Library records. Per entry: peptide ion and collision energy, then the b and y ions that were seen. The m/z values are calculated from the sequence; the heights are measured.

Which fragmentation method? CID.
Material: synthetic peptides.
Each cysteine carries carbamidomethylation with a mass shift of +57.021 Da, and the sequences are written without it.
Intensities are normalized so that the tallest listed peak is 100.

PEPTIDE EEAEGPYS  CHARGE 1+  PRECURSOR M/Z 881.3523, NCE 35
[
| 776.310 | 100 | b7
| 623.267 | 46 | y6
| 613.246 | 4 | b6
| 552.230 | 30 | y5
| 516.194 | 12 | b5
| 459.172 | 6 | b4
| 423.187 | 48 | y4
| 366.166 | 23 | y3
| 330.130 | 3 | b3
]

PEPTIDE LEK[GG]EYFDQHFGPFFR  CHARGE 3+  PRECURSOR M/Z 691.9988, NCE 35
[
| 1460.675 | 1 | y11
| 1297.611 | 1 | y10
| 1167.532 | 4 | b8
| 1150.543 | 2 | y9
| 1039.473 | 26 | b7
| 1035.516 | 6 | y8
| 980.952 | 11 | y14²⁺
| 950.439 | 3 | b14²⁺
| 924.446 | 6 | b6
| 916.431 | 71 | y13²⁺
| 907.457 | 20 | y7
| 876.904 | 1 | b13²⁺
| 803.370 | 1 | b12²⁺
| 795.362 | 100 | y12²⁺
| 777.378 | 8 | b5
| 770.398 | 61 | y6
| 754.844 | 5 | b11²⁺
| 730.841 | 73 | y11²⁺
| 726.333 | 10 | b10²⁺
| 652.799 | 18 | b9²⁺
| 649.309 | 54 | y10²⁺
| 623.330 | 66 | y5
| 614.314 | 10 | b4
| 584.269 | 2 | b8²⁺
| 575.775 | 15 | y9²⁺
| 566.309 | 18 | y4
| 518.262 | 27 | y8²⁺
| 485.272 | 30 | b3
| 469.256 | 2 | y3
| 454.232 | 18 | y7²⁺
| 322.187 | 2 | y2
| 283.658 | 1 | y4²⁺
| 243.134 | 10 | b2
]

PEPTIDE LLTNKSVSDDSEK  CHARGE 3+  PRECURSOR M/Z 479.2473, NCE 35
[
| 866.374 | 1 | y8
| 779.342 | 1 | y7
| 756.461 | 2 | b7
| 680.273 | 45 | y6
| 661.825 | 7 | y12²⁺
| 657.393 | 2 | b6
| 605.283 | 100 | y11²⁺
| 593.241 | 7 | y5
| 570.361 | 2 | b5
| 554.759 | 4 | y10²⁺
| 537.277 | 1 | b10²⁺
| 442.266 | 1 | b4
| 433.691 | 1 | y8²⁺
| 422.250 | 5 | b8²⁺
| 390.175 | 3 | y7²⁺
| 378.734 | 14 | b7²⁺
| 363.187 | 2 | y3
| 340.640 | 10 | y6²⁺
| 329.200 | 1 | b6²⁺
| 328.223 | 2 | b3
| 285.684 | 1 | b5²⁺
| 227.175 | 11 | b2
]

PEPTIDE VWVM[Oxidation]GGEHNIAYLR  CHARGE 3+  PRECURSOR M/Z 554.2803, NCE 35
[
| 781.383 | 12 | y13²⁺
| 749.430 | 1 | y6
| 688.343 | 100 | y12²⁺
| 638.809 | 20 | y11²⁺
| 570.269 | 2 | b10²⁺
| 565.291 | 4 | y10²⁺
| 536.780 | 2 | y9²⁺
| 532.259 | 2 | b4
| 522.303 | 6 | y4
| 513.727 | 2 | b9²⁺
| 451.266 | 1 | y3
| 385.223 | 2 | b3
| 286.155 | 14 | b2
]

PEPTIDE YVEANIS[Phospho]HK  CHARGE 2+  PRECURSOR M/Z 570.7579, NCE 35
[
| 994.403 | 5 | b8
| 977.445 | 6 | y8
| 878.377 | 69 | y7
| 857.344 | 3 | b7
| 749.334 | 48 | y6
| 690.346 | 16 | b6
| 678.297 | 24 | y5
| 577.262 | 4 | b5
| 564.254 | 25 | y4
| 497.705 | 18 | b8²⁺
| 489.226 | 26 | y8²⁺
| 463.219 | 18 | b4
| 451.170 | 23 | y3
| 439.692 | 31 | y7²⁺
| 392.182 | 20 | b3
| 375.171 | 7 | y6²⁺
| 339.652 | 2 | y5²⁺
| 284.172 | 7 | y2
| 282.631 | 5 | y4²⁺
| 263.139 | 100 | b2
]

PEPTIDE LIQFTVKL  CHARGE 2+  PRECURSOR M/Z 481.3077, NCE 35
[
| 848.524 | 3 | y7
| 830.513 | 15 | b7
| 735.440 | 100 | y6
| 702.419 | 35 | b6
| 607.381 | 33 | y5
| 603.350 | 5 | b5
| 502.302 | 6 | b4
| 460.313 | 10 | y4
| 424.766 | 6 | y7²⁺
| 415.760 | 40 | b7²⁺
| 368.224 | 19 | y6²⁺
| 359.265 | 19 | y3
| 355.234 | 20 | b3
| 260.197 | 13 | y2
| 227.175 | 32 | b2
]

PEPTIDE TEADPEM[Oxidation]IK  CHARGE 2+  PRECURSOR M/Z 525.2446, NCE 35
[
| 948.434 | 2 | y8
| 903.376 | 3 | b8
| 819.392 | 100 | y7
| 790.292 | 2 | b7
| 748.355 | 26 | y6
| 643.257 | 3 | b6
| 633.328 | 50 | y5
| 514.214 | 3 | b5
| 474.721 | 2 | y8²⁺
| 417.162 | 24 | b4
| 410.199 | 3 | y7²⁺
| 407.232 | 4 | y3
| 374.681 | 1 | y6²⁺
| 317.167 | 2 | y5²⁺
| 302.135 | 13 | b3
| 231.098 | 53 | b2
]

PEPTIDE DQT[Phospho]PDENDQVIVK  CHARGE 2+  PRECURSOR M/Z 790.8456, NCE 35
[
| 1434.578 | 13 | b12
| 1337.599 | 19 | y11
| 1335.510 | 15 | b11
| 1222.426 | 21 | b10
| 1156.584 | 100 | y10
| 1123.358 | 3 | b9
| 1059.532 | 4 | y9
| 995.299 | 5 | b8
| 944.505 | 18 | y8
| 880.272 | 3 | b7
| 815.462 | 23 | y7
| 766.229 | 12 | b6
| 733.332 | 63 | y12²⁺
| 701.419 | 19 | y6
| 669.303 | 22 | y11²⁺
| 637.187 | 10 | b5
| 586.392 | 10 | y5
| 578.796 | 24 | y10²⁺
| 530.269 | 11 | y9²⁺
| 522.160 | 8 | b4
| 472.756 | 2 | y8²⁺
| 458.334 | 9 | y4
| 425.107 | 41 | b3
| 408.235 | 3 | y7²⁺
| 359.265 | 29 | y3
| 351.213 | 2 | y6²⁺
| 246.181 | 6 | y2
| 244.093 | 13 | b2
]

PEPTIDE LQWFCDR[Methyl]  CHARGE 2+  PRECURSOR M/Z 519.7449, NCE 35
[
| 850.355 | 1 | b6
| 797.340 | 100 | y5
| 735.328 | 1 | b5
| 611.261 | 26 | y4
| 575.298 | 3 | b4
| 464.192 | 6 | y3
| 463.203 | 9 | y6²⁺
| 428.229 | 11 | b3
| 399.174 | 3 | y5²⁺
| 304.162 | 1 | y2
| 242.150 | 29 | b2
| 189.135 | 2 | y1
]

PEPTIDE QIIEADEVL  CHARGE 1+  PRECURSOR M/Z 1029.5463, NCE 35
[
| 898.452 | 100 | b8
| 799.383 | 26 | b7
| 788.404 | 4 | y7
| 675.320 | 5 | y6
| 670.341 | 9 | b6
| 555.314 | 4 | b5
| 484.277 | 3 | b4
| 355.234 | 1 | b3
]

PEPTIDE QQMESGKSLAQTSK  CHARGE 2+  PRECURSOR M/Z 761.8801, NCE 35
[
| 1266.636 | 40 | y12
| 1135.595 | 20 | y11
| 1006.553 | 60 | y10
| 919.521 | 40 | y9
| 734.404 | 100 | y7
| 697.851 | 40 | y13²⁺
| 647.372 | 20 | y6
| 633.822 | 20 | y12²⁺
| 534.288 | 40 | y5
| 335.193 | 20 | y3
]

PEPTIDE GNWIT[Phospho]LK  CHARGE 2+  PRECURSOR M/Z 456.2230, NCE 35
[
| 765.333 | 3 | b6
| 740.374 | 66 | y5
| 652.249 | 15 | b5
| 554.295 | 69 | y4
| 471.235 | 19 | b4
| 441.211 | 100 | y3
| 427.712 | 17 | y6²⁺
| 370.691 | 27 | y5²⁺
| 358.151 | 46 | b3
| 260.197 | 12 | y2
| 172.072 | 20 | b2
| 147.113 | 5 | y1
]

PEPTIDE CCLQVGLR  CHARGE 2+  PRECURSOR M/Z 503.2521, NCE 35
[
| 845.466 | 7 | y7
| 831.385 | 11 | b7
| 718.301 | 3 | b6
| 685.436 | 100 | y6
| 661.280 | 39 | b5
| 572.352 | 72 | y5
| 562.211 | 28 | b4
| 444.293 | 70 | y4
| 434.153 | 40 | b3
| 423.237 | 6 | y7²⁺
| 345.224 | 96 | y3
| 343.221 | 14 | y6²⁺
| 321.069 | 43 | b2
| 288.203 | 8 | y2
| 175.119 | 14 | y1
]